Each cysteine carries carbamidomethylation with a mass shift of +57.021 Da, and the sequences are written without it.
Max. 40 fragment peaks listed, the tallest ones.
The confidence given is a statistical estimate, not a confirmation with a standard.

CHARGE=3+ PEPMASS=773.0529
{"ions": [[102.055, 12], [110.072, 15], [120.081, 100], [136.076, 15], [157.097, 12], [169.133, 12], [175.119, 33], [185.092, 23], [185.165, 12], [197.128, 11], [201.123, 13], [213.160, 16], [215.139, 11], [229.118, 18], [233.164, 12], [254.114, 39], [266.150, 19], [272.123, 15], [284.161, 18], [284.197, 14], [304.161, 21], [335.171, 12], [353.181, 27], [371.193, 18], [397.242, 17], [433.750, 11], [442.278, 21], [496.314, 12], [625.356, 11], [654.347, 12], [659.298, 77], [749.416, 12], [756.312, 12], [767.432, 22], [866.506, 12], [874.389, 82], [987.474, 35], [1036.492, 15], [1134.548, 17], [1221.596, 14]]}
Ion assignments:
102.055  Imm-E
120.081  Imm-F
157.097  a2
169.133  internal VP-CO
175.119  y1
185.092  b2
185.165  internal VL-CO
197.128  internal VP
201.123  internal VE-CO
213.160  internal VL
215.139  internal IT
229.118  internal VE
254.114  b3-H2O
266.150  internal PSV-H2O
272.123  b3
284.161  internal PSV
304.161  y2
353.181  b4-H2O
371.193  b4
397.242  internal PSVL
496.314  internal PSVLV
625.356  internal PSVLVE
654.347  b7
659.298  y5
749.416  b8-H2O
756.312  y6-NH3
767.432  b8
866.506  b9
874.389  y7
987.474  y8
1134.548  y9
Putative peptide: SPSVPSVLVETSFITNPEEER
ID confidence: 99%
Matched intensity: 85%
Bond coverage: 12 of 20
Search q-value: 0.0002
Precursor neutral mass: 2316.137 Da
Order not shown by the fragments: S1-P2, P5-V7, E10-S12, T15-N16, P17-E19

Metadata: Enzyme used for proteolysis: trypsin. Setup: Q Exactive HF, HCD.